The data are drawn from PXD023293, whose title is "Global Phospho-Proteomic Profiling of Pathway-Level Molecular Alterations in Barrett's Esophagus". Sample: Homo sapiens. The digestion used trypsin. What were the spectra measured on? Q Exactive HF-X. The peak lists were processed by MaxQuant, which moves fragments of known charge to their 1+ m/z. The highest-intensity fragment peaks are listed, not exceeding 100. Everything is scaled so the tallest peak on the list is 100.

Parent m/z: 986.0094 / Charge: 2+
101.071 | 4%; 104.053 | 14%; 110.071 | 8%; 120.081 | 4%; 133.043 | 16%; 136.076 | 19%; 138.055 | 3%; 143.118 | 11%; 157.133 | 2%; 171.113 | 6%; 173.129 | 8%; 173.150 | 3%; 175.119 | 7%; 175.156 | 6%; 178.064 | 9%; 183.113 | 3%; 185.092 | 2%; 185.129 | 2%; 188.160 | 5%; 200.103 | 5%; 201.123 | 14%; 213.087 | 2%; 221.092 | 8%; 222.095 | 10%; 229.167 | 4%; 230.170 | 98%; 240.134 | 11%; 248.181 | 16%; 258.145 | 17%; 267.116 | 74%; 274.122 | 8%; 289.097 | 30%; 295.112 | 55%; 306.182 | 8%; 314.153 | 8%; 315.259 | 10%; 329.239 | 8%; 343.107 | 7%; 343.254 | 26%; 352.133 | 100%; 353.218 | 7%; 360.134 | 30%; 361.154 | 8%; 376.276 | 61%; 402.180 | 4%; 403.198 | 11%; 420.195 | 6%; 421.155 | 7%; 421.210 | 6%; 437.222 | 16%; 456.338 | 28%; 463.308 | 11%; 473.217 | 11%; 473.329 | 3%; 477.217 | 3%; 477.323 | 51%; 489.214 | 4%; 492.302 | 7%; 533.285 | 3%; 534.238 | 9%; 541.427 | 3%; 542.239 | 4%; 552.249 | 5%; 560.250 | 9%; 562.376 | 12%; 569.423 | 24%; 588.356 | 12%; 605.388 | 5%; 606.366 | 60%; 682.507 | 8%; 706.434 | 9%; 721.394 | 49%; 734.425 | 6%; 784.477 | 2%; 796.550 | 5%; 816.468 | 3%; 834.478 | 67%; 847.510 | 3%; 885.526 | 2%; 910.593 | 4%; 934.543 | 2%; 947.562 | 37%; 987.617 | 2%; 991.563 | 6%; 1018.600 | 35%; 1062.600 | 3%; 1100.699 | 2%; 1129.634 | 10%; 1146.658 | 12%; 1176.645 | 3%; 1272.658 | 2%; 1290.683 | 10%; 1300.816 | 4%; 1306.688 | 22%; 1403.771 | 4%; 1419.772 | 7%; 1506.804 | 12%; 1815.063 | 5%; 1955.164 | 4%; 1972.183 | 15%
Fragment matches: {"b3+": 352.133, "whole tag": 230.170, "a2+": 267.116, "y5+": 834.478, "y1+": 376.276, "y3+": 606.366, "b2+": 295.112, "y2+": 477.323, "y4+": 721.394, "y6+": 947.562, "y7+": 1018.600, "internal C(+57.02)Q": 289.097, "internal C(+57.02)QA": 360.134, "y9+": 1306.688, "imm(Y)": 136.076, "internal GIS": 258.145, "imm(C(cam))": 133.043, "imm(M)": 104.053, "internal IS": 201.123, "y3-H2O+": 588.356, "y11+": 1506.804, "y8+": 1146.658, "internal GI-CO": 143.118, "internal GIS-H2O": 240.134, "internal LC(+57.02)QA": 473.217, "y8-NH3+": 1129.634, "b5-H2O+": 534.238, "internal YG": 221.092, "internal IS-CO": 173.129, "internal SLC(+57.02)": 361.154, "internal LC(+57.02)": 274.122, "y10+": 1419.772, "internal GI": 171.113, "internal YGIS": 421.210, "b5+": 552.249, "internal QA": 200.103, "internal SLC(+57.02)Q": 489.214, "internal LC(+57.02)Q": 402.180, "imm(Q)": 101.071, "y5-H2O+": 816.468, "internal IS-H2O": 183.113, "internal AI": 185.129, "internal AI-CO": 157.133}
Putative IDs: {"MYGISLC(+57.02)QAILDETK(+229.16)": "confident"}
Elemental formula: C83[13C]4H144N19[15N]O27S2
Error: -0.7 ppm
Cleavages seen: 13 of 14
Source protein: Annexin A1 (ANXA1, P04083)
Residues: 318-332
Species: Homo sapiens
Order taken from the database: M1-Y2